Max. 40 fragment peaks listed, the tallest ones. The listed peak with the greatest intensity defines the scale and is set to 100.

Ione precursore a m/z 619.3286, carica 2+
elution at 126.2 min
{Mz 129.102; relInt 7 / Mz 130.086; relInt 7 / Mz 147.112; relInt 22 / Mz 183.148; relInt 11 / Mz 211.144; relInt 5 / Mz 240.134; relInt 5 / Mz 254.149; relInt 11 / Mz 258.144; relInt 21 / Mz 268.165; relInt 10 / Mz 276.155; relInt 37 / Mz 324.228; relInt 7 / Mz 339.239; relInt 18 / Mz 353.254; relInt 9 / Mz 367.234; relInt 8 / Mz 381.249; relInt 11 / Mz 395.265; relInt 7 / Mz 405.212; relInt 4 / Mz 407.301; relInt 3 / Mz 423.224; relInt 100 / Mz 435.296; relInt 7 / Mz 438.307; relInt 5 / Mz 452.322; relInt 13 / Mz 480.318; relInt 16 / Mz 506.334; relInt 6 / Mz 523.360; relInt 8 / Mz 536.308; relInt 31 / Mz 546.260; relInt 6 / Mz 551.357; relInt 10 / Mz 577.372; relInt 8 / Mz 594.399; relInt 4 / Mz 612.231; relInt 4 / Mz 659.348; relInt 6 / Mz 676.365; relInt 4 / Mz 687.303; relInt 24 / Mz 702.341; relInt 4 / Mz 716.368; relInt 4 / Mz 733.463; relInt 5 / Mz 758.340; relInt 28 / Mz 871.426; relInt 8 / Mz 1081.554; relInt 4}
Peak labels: 147.11 is y1 +K | 276.16 is y2 +E | 423.22 is y3 +F | 536.31 is y4 +L | 687.30 is y5 +C(+47.98) | 758.34 is y6 +A | 871.43 is y7 +L | 1081.55 is y9 +PL | 254.15 is b3 +VGP | 367.23 is b4 +L | 480.32 is b5 +L | 551.36 is b6 +A | 702.34 is b7 +C(+47.98) | 130.09 is y1-17 | 258.14 is y2-18 | 405.21 is y3-18 | 129.10 is a2 | 339.24 is a4 | 452.32 is a5 | 523.36 is a6 | 183.15 is int PL-28 | 211.14 is int PL | 268.17 is int GPL | 324.23 is int PLL | 381.25 is int GPLL | 395.27 is int PLLA | 546.26 is int PLLAC(+47.98) | 659.35 is int PLLAC(+47.98)L
Top hit: VGPLLAC(+47.98)LFEK
Est. probability: 90%
Mods: trioxidation on C7 | Elemental formula: C56H92N12O17S | Precursor mass error: +0.2 ppm | Share of listed intensity explained: 87% | Observed mass: 1236.643 Da | Stretches of unproven order: V1-G2

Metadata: Source species: Sus scrofa. Conditions of this sample: material: small intestinal submucosa; treatment: decellularized (commercial). The enzyme used for digestion was trypsin. MS/MS acquired on Orbitrap Fusion.